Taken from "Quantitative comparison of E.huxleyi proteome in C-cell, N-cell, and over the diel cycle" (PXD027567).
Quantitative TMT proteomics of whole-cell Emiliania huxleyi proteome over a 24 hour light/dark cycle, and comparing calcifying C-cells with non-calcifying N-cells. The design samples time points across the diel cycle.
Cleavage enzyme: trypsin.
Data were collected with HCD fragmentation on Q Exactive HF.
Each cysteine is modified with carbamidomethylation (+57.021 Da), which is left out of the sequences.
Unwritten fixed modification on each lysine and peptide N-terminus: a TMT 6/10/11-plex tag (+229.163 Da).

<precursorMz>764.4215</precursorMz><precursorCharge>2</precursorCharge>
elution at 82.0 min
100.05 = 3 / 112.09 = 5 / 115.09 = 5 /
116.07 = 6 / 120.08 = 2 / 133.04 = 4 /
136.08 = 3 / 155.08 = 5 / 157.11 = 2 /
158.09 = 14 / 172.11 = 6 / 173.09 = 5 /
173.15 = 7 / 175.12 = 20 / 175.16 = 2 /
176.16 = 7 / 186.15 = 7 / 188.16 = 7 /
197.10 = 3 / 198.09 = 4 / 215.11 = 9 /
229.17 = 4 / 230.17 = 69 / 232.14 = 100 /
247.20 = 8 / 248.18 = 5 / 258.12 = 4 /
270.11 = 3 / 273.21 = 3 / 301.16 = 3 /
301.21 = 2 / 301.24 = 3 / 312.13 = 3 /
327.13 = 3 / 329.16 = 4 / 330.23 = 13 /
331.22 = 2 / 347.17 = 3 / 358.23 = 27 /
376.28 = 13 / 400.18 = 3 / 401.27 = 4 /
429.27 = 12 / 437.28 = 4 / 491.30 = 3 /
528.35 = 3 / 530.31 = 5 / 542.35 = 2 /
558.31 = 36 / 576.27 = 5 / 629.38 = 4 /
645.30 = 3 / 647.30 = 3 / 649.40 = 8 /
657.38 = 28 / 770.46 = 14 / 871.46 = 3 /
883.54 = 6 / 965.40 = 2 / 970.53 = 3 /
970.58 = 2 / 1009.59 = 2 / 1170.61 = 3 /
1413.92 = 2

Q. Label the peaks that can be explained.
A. y1 at 175.12, y2 at 232.14, y3 at 347.17, y7 at 645.30, y9 at 871.46, y10 at 970.53, y12 at 1170.61, b1 at 358.23, b2 at 429.27, b3 at 558.31, b4 at 657.38, b5 at 770.46, b6 at 883.54, b7 at 970.58, y1-H2O at 157.11, y1-NH3 at 158.09, y2-NH3 at 215.11, y3-H2O at 329.16, b8-H2O at 1009.59, a1 at 330.23, a2 at 401.27, a3 at 530.31, a4 at 629.38, internal-GP at 155.08, internal-PGN(+0.98) at 270.11, internal-GPGN(+0.98) at 327.13, immonium R-NH3 at 112.09, tag ion at 230.17

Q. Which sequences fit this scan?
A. QAEVIISGPGN(+0.98)GR - near certain, 99%

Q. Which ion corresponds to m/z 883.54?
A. m/z: 883.54 | Ion: b6 | Description: the first 6 residues (QAEVII), charge 1+

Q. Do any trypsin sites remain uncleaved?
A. None were missed.

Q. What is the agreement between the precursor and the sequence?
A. Calculated m/z: 764.4201; error: +1.9 ppm.

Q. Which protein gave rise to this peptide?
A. Small ribosomal subunit protein uS11c (rps11, Q4G348), residues 82 to 94.